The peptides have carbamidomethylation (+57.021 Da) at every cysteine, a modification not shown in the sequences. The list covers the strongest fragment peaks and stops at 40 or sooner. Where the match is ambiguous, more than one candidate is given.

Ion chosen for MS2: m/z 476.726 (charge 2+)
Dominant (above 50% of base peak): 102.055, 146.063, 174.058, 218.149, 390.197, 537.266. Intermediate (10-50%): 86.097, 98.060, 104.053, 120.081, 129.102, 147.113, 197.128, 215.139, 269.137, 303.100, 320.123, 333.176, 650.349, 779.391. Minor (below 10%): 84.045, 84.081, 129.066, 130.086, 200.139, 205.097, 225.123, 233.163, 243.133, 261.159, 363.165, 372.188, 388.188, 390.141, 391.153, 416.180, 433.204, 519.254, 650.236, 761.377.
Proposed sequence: (ac)-MEIFGDAK, probability 0.99
Modified residues: acetylation on the N-terminus
Calculated mass: 951.4372 Da
Bond coverage: 7 of 7
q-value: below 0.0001
Precursor neutral mass: 951.437 Da
Fragment ions: 537.266 [y5], 146.063 [a1], 174.058 [b1], 218.149 [y2], 102.055 [imm. E], 390.197 [y4], 104.053 [imm. M], 303.100 [b2], 120.081 [imm. F], 650.349 [y6], 779.391 [y7], 86.097 [imm. L/I], 320.123 [int(FGD)], 215.139 [int(EI-CO)], 269.137 [y5²⁺], 129.102 [y1-H2O], 147.113 [y1], 333.176 [y3], 761.377 [y7-H2O], 84.045 [imm. E-H2O], 372.188 [y4-H2O], 200.139 [y2-H2O], 243.133 [int(EI)], 84.081 [imm. K-NH3], 130.086 [y1-NH3], 225.123 [int(EI-H2O)], 233.163 [int(IF-CO)], 261.159 [int(IF)], 519.254 [y5-H2O], 433.204 [int(IFGD)], 205.097 [int(FG)], 388.188 [a3], 416.180 [b3]

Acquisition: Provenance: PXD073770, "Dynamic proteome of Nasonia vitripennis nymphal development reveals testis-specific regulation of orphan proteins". This sample is of Nasonia vitripennis origin. Proteins were digested with trypsin. The peptides were measured on Q Exactive HF.